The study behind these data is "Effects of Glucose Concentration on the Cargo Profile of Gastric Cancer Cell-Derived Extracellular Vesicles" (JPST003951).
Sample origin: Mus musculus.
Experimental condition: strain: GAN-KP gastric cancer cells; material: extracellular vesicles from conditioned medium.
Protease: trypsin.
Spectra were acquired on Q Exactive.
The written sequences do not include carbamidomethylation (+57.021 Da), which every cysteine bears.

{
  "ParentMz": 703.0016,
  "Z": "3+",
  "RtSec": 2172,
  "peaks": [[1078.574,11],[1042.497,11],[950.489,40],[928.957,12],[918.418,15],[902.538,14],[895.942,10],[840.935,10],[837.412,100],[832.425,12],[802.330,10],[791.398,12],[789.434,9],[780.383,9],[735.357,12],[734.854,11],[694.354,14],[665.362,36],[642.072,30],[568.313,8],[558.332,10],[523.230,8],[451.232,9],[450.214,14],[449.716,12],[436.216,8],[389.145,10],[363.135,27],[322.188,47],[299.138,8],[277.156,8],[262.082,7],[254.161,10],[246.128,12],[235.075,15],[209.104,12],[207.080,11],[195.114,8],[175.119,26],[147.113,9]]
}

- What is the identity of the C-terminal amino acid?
  Arginine, written R.

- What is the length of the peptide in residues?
  Residue count: 17.

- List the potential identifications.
  M[Oxidation]SQYLENM[Oxidation]KIGDTIEFR
Chance of being right: 0.99
Other possibilities: none close

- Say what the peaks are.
  y1	175.119
a2	207.080
b2	235.075
YL internal	277.156
b3-CH4SO	299.138
y2	322.188
b3	363.135
y3	451.232
y5	665.362
y12++	734.854
y12++ iso1	735.357
y6	780.383
y13++	791.398
y7	837.412
y8	950.489
y9	1078.574